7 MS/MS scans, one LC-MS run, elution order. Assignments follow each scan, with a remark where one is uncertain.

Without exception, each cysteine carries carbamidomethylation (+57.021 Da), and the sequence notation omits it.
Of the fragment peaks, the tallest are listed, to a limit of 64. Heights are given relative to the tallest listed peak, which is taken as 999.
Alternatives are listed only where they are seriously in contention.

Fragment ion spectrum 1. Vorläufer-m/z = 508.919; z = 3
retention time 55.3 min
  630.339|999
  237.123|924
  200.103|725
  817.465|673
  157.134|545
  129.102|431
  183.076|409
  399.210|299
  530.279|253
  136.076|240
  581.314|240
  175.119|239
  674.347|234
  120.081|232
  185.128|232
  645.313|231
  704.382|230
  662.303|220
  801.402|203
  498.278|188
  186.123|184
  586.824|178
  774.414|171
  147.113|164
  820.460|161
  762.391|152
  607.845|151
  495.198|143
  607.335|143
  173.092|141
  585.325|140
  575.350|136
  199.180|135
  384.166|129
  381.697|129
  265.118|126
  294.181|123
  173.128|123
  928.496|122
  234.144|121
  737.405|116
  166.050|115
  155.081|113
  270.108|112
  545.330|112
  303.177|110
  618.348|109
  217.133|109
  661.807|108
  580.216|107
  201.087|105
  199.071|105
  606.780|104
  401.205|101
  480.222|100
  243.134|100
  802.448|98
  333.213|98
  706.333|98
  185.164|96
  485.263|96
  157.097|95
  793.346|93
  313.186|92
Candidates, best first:
1) LAQAN(-17.03)GWGVM(+15.99)VSHR [more likely than not, 70%]
2) anything else [less likely, 30%]
Annotated peaks:
  630.339|999 = ?
  237.123|924 = ?
  200.103|725 = ?
  817.465|673 = ?
  157.134|545 = a2
  129.102|431 = ?
  183.076|409 = ?
  399.210|299 = y3
  530.279|253 = ?
  136.076|240 = ?
  581.314|240 = y5-CH4SO
  175.119|239 = y1
  674.347|234 = ?
  120.081|232 = ?
  185.128|232 = b2
  645.313|231 = y5
  704.382|230 = ?
  662.303|220 = y12-NH3^2+
  801.402|203 = y7
  498.278|188 = y4
  186.123|184 = ?
  586.824|178 = ?
  774.414|171 = ?
  147.113|164 = ?
  820.460|161 = ?
  762.391|152 = ?
  607.845|151 = ?
  495.198|143 = ?
  607.335|143 = ?
  173.092|141 = ?
  585.325|140 = ?
  575.350|136 = ?
  199.180|135 = ?
  384.166|129 = ?
  381.697|129 = ?
  265.118|126 = ?
  294.181|123 = ?
  173.128|123 = ?
  928.496|122 = ?
  234.144|121 = ?
  737.405|116 = y7-CH4SO
  166.050|115 = ?
  155.081|113 = ?
  270.108|112 = ?
  545.330|112 = ?
  303.177|110 = ?
  618.348|109 = ?
  217.133|109 = ?
  661.807|108 = y12-H2O^2+
  580.216|107 = ?
  201.087|105 = ?
  199.071|105 = ?
  606.780|104 = y11^2+
  401.205|101 = y7^2+
  480.222|100 = ?
  243.134|100 = ?
  802.448|98 = ?
  333.213|98 = ?
  706.333|98 = y13^2+
  185.164|96 = ?
  485.263|96 = ?
  157.097|95 = ?
  793.346|93 = ?
  313.186|92 = b3

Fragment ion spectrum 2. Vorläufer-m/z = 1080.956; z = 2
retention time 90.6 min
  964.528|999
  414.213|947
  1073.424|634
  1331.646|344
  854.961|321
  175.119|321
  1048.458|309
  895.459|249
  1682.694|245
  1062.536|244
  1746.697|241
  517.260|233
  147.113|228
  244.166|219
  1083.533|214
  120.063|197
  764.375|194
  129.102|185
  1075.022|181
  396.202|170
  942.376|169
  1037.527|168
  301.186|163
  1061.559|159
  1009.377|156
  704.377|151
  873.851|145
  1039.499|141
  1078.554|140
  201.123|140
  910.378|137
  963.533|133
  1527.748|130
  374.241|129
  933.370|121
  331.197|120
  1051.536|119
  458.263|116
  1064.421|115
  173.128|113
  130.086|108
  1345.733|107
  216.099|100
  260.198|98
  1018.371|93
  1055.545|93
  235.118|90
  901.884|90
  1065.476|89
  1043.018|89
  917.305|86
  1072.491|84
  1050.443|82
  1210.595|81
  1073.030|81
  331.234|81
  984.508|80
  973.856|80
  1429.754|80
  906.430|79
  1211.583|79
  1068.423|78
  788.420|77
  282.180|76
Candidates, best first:
1) LYHPECFM(+15.99)CSDCGLNLK selected as M+1 [highly likely, 90%]
Cleavages seen: 7 of 16; Protein's organism: Homo sapiens
Annotated peaks:
  964.528|999 = ?
  414.213|947 = b3
  1073.424|634 = ?
  1331.646|344 = ?
  854.961|321 = ?
  175.119|321 = ?
  1048.458|309 = y9-H2O
  895.459|249 = ?
  1682.694|245 = y14-CH4SO
  1062.536|244 = ?
  1746.697|241 = y14
  517.260|233 = ?
  147.113|228 = y1
  244.166|219 = ?
  1083.533|214 = ?
  120.063|197 = ?
  764.375|194 = ?
  129.102|185 = y1-H2O
  1075.022|181 = ?
  396.202|170 = b3-H2O
  942.376|169 = y15^2+
  1037.527|168 = ?
  301.186|163 = ?
  1061.559|159 = ?
  1009.377|156 = ?
  704.377|151 = y6
  873.851|145 = y14^2+
  1039.499|141 = ?
  1078.554|140 = ?
  201.123|140 = ?
  910.378|137 = y15-CH4SO^2+
  963.533|133 = ?
  1527.748|130 = ?
  374.241|129 = y3
  933.370|121 = y15-H2O^2+
  331.197|120 = ?
  1051.536|119 = ?
  458.263|116 = ?
  1064.421|115 = ?
  173.128|113 = ?
  130.086|108 = y1-NH3
  1345.733|107 = ?
  216.099|100 = ?
  260.198|98 = y2
  1018.371|93 = ?
  1055.545|93 = ?
  235.118|90 = ?
  901.884|90 = ?
  1065.476|89 = ?
  1043.018|89 = ?
  917.305|86 = ?
  1072.491|84 = ?
  1050.443|82 = ?
  1210.595|81 = ?
  1073.030|81 = ?
  331.234|81 = ?
  984.508|80 = ?
  973.856|80 = ?
  1429.754|80 = ?
  906.430|79 = y8
  1211.583|79 = ?
  1068.423|78 = ?
  788.420|77 = ?
  282.180|76 = ?

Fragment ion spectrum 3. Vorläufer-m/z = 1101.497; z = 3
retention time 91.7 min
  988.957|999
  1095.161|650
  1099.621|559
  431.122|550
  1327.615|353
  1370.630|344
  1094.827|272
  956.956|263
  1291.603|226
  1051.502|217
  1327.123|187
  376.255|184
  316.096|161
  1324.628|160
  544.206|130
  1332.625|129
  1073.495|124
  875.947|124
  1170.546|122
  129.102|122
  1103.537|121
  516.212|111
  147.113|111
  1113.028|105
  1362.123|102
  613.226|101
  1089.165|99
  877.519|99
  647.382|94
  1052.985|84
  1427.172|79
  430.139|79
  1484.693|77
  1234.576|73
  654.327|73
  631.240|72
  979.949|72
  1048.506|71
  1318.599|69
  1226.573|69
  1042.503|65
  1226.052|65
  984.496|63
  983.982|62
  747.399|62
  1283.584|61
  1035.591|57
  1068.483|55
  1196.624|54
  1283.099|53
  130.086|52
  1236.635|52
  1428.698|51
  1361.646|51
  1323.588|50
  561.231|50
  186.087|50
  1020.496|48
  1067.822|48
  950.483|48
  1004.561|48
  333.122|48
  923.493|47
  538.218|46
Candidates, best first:
1) QGM(+15.99)DLSANQDEETDQETFQLEIDRDTKK selected as M+2 [almost certain, 98%]
Cleavages seen: 16 of 27; Protein's organism: Homo sapiens
Annotated peaks:
  988.957|999 = ?
  1095.161|650 = p-NH3^3+
  1099.621|559 = y9-H2O
  431.122|550 = b4-NH3
  1327.615|353 = y22^2+ isotope
  1370.630|344 = y23^2+
  1094.827|272 = p-H2O^3+
  956.956|263 = ?
  1291.603|226 = y21^2+
  1051.502|217 = ?
  1327.123|187 = y22^2+
  376.255|184 = y3
  316.096|161 = b3-NH3
  1324.628|160 = ?
  544.206|130 = b5-NH3
  1332.625|129 = ?
  1073.495|124 = ?
  875.947|124 = y14^2+
  1170.546|122 = y19^2+
  129.102|122 = y1-H2O
  1103.537|121 = ?
  516.212|111 = ?
  147.113|111 = y1
  1113.028|105 = y18^2+
  1362.123|102 = y23-NH3^2+
  613.226|101 = ?
  1089.165|99 = ?
  877.519|99 = ?
  647.382|94 = y5
  1052.985|84 = ?
  1427.172|79 = y24^2+
  430.139|79 = b4-H2O
  1484.693|77 = y25^2+
  1234.576|73 = y20^2+
  654.327|73 = ?
  631.240|72 = b6-NH3
  979.949|72 = ?
  1048.506|71 = y17^2+
  1318.599|69 = y22-NH3^2+
  1226.573|69 = ?
  1042.503|65 = ?
  1226.052|65 = y20-NH3^2+
  984.496|63 = ?
  983.982|62 = y16^2+
  747.399|62 = y12^2+
  1283.584|61 = ?
  1035.591|57 = ?
  1068.483|55 = ?
  1196.624|54 = ?
  1283.099|53 = ?
  130.086|52 = y1-NH3
  1236.635|52 = ?
  1428.698|51 = ?
  1361.646|51 = ?
  1323.588|50 = ?
  561.231|50 = b5
  186.087|50 = b2
  1020.496|48 = ?
  1067.822|48 = ?
  950.483|48 = ?
  1004.561|48 = ?
  333.122|48 = b3
  923.493|47 = ?
  538.218|46 = ?

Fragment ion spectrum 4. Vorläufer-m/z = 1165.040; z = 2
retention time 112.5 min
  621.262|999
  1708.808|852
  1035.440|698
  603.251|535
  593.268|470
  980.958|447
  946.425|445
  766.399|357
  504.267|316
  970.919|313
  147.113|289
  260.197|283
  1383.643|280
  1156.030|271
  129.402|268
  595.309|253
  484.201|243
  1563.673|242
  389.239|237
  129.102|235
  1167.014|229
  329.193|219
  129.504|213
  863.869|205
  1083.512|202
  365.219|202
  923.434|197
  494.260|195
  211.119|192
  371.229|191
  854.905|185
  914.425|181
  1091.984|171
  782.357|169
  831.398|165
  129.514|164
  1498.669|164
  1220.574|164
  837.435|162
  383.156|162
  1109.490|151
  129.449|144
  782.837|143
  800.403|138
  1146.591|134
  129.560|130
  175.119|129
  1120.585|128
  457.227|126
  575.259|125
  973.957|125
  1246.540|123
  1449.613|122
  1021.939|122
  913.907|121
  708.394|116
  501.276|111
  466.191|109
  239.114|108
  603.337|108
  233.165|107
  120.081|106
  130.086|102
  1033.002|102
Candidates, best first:
1) EN(-17.03)GVTHPIDYHTTDYVDEIK [more likely than not, 70%]
2) anything else [less likely, 30%]
Annotated peaks:
  621.262|999 = b6
  1708.808|852 = y14
  1035.440|698 = b18^2+
  603.251|535 = b6-H2O
  593.268|470 = a6
  980.958|447 = ?
  946.425|445 = b9
  766.399|357 = y6
  504.267|316 = y4
  970.919|313 = b17^2+
  147.113|289 = y1
  260.197|283 = y2
  1383.643|280 = y11
  1156.030|271 = p-H2O^2+
  129.402|268 = ?
  595.309|253 = ?
  484.201|243 = b5
  1563.673|242 = b14
  389.239|237 = y3
  129.102|235 = y1-H2O
  1167.014|229 = ?
  329.193|219 = ?
  129.504|213 = ?
  863.869|205 = b15^2+
  1083.512|202 = y9
  365.219|202 = ?
  923.434|197 = y15^2+
  494.260|195 = ?
  211.119|192 = TH-CO internal
  371.229|191 = y3-H2O
  854.905|185 = y14^2+
  914.425|181 = y15-H2O^2+
  1091.984|171 = b19^2+
  782.357|169 = ?
  831.398|165 = b8
  129.514|164 = ?
  1498.669|164 = y12
  1220.574|164 = y10
  837.435|162 = ?
  383.156|162 = b4
  1109.490|151 = b10
  129.449|144 = ?
  782.837|143 = ?
  800.403|138 = ?
  1146.591|134 = ?
  129.560|130 = ?
  175.119|129 = ?
  1120.585|128 = ?
  457.227|126 = VDEI internal
  575.259|125 = ?
  973.957|125 = y16^2+
  1246.540|123 = b11
  1449.613|122 = ?
  1021.939|122 = ?
  913.907|121 = ?
  708.394|116 = ?
  501.276|111 = ?
  466.191|109 = b5-H2O
  239.114|108 = TH internal
  603.337|108 = y5
  233.165|107 = ?
  120.081|106 = ?
  130.086|102 = y1-NH3
  1033.002|102 = ?

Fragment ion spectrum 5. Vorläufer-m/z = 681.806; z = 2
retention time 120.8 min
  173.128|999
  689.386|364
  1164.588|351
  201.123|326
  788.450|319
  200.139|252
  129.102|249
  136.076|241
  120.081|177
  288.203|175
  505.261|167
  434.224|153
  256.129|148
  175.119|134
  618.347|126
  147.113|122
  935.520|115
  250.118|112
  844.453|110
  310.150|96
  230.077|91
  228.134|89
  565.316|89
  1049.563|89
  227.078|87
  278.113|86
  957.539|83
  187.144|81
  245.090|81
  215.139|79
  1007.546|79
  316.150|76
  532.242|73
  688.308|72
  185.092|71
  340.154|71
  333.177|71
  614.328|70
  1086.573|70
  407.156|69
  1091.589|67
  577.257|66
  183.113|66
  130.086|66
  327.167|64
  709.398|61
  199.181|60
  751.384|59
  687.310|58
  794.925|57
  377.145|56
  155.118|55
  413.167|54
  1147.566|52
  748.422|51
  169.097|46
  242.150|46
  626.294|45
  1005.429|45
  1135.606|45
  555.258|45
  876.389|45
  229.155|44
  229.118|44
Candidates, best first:
1) (+43.01)-NSLESYAFNM(+15.99)K [less likely, 35%]
2) anything else [more likely than not, 65%]
Annotated peaks:
  173.128|999 = ?
  689.386|364 = ?
  1164.588|351 = ?
  201.123|326 = ?
  788.450|319 = ?
  200.139|252 = ?
  129.102|249 = y1-H2O
  136.076|241 = Y immonium
  120.081|177 = F immonium
  288.203|175 = ?
  505.261|167 = ?
  434.224|153 = ?
  256.129|148 = ?
  175.119|134 = ?
  618.347|126 = ?
  147.113|122 = y1
  935.520|115 = ?
  250.118|112 = ?
  844.453|110 = ?
  310.150|96 = ?
  230.077|91 = ?
  228.134|89 = ?
  565.316|89 = ?
  1049.563|89 = ?
  227.078|87 = b2-H2O
  278.113|86 = ?
  957.539|83 = ?
  187.144|81 = ?
  245.090|81 = b2
  215.139|79 = ?
  1007.546|79 = ?
  316.150|76 = ?
  532.242|73 = ?
  688.308|72 = ?
  185.092|71 = ?
  340.154|71 = ?
  333.177|71 = ?
  614.328|70 = ?
  1086.573|70 = ?
  407.156|69 = ?
  1091.589|67 = ?
  577.257|66 = ?
  183.113|66 = ?
  130.086|66 = y1-NH3
  327.167|64 = ?
  709.398|61 = ?
  199.181|60 = ?
  751.384|59 = ?
  687.310|58 = ?
  794.925|57 = ?
  377.145|56 = ?
  155.118|55 = ?
  413.167|54 = ?
  1147.566|52 = ?
  748.422|51 = ?
  169.097|46 = ?
  242.150|46 = ?
  626.294|45 = y5
  1005.429|45 = y8
  1135.606|45 = ?
  555.258|45 = y4
  876.389|45 = y7
  229.155|44 = ?
  229.118|44 = ?

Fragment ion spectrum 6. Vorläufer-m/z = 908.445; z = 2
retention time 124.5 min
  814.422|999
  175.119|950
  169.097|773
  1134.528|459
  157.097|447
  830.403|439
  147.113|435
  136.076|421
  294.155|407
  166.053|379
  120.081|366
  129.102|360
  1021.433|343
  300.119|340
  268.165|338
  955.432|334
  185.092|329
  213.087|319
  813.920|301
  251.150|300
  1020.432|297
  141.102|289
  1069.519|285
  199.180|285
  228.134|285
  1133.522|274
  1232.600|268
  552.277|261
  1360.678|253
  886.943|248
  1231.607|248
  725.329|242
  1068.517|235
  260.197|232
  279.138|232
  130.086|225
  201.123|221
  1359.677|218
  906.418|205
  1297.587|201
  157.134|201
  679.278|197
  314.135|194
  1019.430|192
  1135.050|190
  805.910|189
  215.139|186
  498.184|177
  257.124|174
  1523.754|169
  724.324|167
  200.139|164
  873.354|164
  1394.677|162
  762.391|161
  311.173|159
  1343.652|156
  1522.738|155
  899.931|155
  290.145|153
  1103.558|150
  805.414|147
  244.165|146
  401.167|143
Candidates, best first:
1) (+43.01)-LHQEDNDYINASLIK [about even, 40%]
2) anything else [about even, 60%]
Annotated peaks:
  814.422|999 = ?
  175.119|950 = ?
  169.097|773 = ?
  1134.528|459 = ?
  157.097|447 = b1
  830.403|439 = y14^2+
  147.113|435 = y1
  136.076|421 = Y immonium
  294.155|407 = b2
  166.053|379 = ?
  120.081|366 = ?
  129.102|360 = a1
  1021.433|343 = ?
  300.119|340 = ?
  268.165|338 = ?
  955.432|334 = ?
  185.092|329 = ?
  213.087|319 = ?
  813.920|301 = ?
  251.150|300 = ?
  1020.432|297 = ?
  141.102|289 = ?
  1069.519|285 = ?
  199.180|285 = ?
  228.134|285 = ?
  1133.522|274 = ?
  1232.600|268 = ?
  552.277|261 = ?
  1360.678|253 = ?
  886.943|248 = ?
  1231.607|248 = ?
  725.329|242 = ?
  1068.517|235 = ?
  260.197|232 = y2
  279.138|232 = ?
  130.086|225 = y1-NH3
  201.123|221 = ?
  1359.677|218 = ?
  906.418|205 = ?
  1297.587|201 = ?
  157.134|201 = ?
  679.278|197 = ?
  314.135|194 = ?
  1019.430|192 = ?
  1135.050|190 = ?
  805.910|189 = ?
  215.139|186 = ?
  498.184|177 = ?
  257.124|174 = ?
  1523.754|169 = y13 isotope
  724.324|167 = ?
  200.139|164 = ?
  873.354|164 = ?
  1394.677|162 = y12
  762.391|161 = ?
  311.173|159 = ?
  1343.652|156 = ?
  1522.738|155 = y13
  899.931|155 = p-NH3^2+
  290.145|153 = ?
  1103.558|150 = ?
  805.414|147 = ?
  244.165|146 = ?
  401.167|143 = ?

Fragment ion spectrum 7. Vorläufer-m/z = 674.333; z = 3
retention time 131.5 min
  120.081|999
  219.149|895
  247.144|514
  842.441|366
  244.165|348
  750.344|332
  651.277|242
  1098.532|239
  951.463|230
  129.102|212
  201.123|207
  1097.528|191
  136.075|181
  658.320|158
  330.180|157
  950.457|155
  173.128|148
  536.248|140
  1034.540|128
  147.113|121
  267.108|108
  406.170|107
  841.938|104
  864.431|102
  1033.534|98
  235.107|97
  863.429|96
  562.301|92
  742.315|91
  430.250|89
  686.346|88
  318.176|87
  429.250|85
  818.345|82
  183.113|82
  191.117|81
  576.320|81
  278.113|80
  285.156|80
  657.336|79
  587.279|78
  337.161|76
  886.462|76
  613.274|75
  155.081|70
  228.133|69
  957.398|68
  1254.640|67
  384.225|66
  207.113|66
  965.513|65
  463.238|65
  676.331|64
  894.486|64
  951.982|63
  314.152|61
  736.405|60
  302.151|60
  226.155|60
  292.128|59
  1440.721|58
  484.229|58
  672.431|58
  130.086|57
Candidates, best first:
1) (+43.01)-GHVFEESQVAGTPM(+15.99)FVVK [more likely than not, 65%]
2) anything else [less likely, 35%]
Annotated peaks:
  120.081|999 = F immonium
  219.149|895 = ?
  247.144|514 = ?
  842.441|366 = ?
  244.165|348 = ?
  750.344|332 = ?
  651.277|242 = ?
  1098.532|239 = ?
  951.463|230 = ?
  129.102|212 = y1-H2O
  201.123|207 = ?
  1097.528|191 = ?
  136.075|181 = ?
  658.320|158 = ?
  330.180|157 = ?
  950.457|155 = ?
  173.128|148 = y3^2+
  536.248|140 = ?
  1034.540|128 = ?
  147.113|121 = y1
  267.108|108 = ?
  406.170|107 = b7-H2O^2+
  841.938|104 = ?
  864.431|102 = ?
  1033.534|98 = ?
  235.107|97 = ?
  863.429|96 = ?
  562.301|92 = ?
  742.315|91 = b6
  430.250|89 = ?
  686.346|88 = ?
  318.176|87 = ?
  429.250|85 = ?
  818.345|82 = ?
  183.113|82 = ?
  191.117|81 = ?
  576.320|81 = ?
  278.113|80 = ?
  285.156|80 = ?
  657.336|79 = ?
  587.279|78 = ?
  337.161|76 = b3
  886.462|76 = ?
  613.274|75 = b5
  155.081|70 = ?
  228.133|69 = VAG internal
  957.398|68 = b8
  1254.640|67 = ?
  384.225|66 = ?
  207.113|66 = ?
  965.513|65 = y9
  463.238|65 = ?
  676.331|64 = ?
  894.486|64 = ?
  951.982|63 = y17-H2O^2+
  314.152|61 = ?
  736.405|60 = y6
  302.151|60 = ?
  226.155|60 = ?
  292.128|59 = ?
  1440.721|58 = ?
  484.229|58 = b4
  672.431|58 = ?
  130.086|57 = y1-NH3

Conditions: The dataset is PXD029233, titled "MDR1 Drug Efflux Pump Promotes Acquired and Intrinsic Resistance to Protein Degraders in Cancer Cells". Species: Homo sapiens. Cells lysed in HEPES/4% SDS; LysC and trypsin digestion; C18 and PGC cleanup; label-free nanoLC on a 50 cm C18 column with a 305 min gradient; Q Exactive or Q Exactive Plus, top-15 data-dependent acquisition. For digestion, trypsin was used. Fragment ions were generated by HCD.